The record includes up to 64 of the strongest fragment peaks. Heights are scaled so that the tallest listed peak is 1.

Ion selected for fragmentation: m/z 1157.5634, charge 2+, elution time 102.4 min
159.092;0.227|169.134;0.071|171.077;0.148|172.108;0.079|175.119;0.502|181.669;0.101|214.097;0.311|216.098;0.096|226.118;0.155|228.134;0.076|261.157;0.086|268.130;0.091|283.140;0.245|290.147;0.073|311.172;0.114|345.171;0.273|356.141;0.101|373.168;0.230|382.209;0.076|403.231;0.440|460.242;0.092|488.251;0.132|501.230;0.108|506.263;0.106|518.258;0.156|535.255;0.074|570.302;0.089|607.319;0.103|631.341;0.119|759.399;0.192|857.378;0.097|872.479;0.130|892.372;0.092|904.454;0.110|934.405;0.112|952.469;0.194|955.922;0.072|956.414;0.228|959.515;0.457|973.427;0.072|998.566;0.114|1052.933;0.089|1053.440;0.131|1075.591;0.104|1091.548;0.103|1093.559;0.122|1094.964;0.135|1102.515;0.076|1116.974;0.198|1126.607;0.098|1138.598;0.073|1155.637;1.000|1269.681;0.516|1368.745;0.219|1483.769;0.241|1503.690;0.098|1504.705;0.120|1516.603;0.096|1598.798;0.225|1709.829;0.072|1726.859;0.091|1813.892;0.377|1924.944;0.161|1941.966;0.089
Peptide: WWQSQN(deam)DVNPVSLQLDLDR, 98%
Theoretical neutral mass: 2313.1026 Da
Matched intensity: 57%
Cleavages seen: 16 of 18
Protein match: Laminin subunit beta-3 (LAMB3, Q13751)
Taxon: Homo sapiens
Observed mass: 2313.112 Da
Annotated peaks: 1155.637 is y10 | 1269.681 is y11 | 175.119 is y1 | 959.515 is y8 | 403.231 is y3 | 1813.892 is y16 | 345.171 is a2 | 1483.769 is y13 | 373.168 is b2 | 159.092 is immonium W | 1598.798 is y14 | 1368.745 is y12 | 759.399 is y6 | 1924.944 is y17-NH3 | 518.258 is y4 | 872.479 is y7 | 631.341 is y5 | 311.172 is internal VNP | 501.230 is b3 | 216.098 is internal QS | 1726.859 is y15 | 1941.966 is y17 | 290.147 is y2 | 1138.598 is y10-NH3 | 1709.829 is y15-NH3

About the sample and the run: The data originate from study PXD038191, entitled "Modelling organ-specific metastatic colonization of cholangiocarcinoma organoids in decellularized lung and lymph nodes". The sample is from Homo sapiens. Conditions of this sample: material: decellularized lung tissue. Protein cleavage by trypsin. For these measurements the instrument was Orbitrap Fusion Lumos and fragmentation was done by HCD.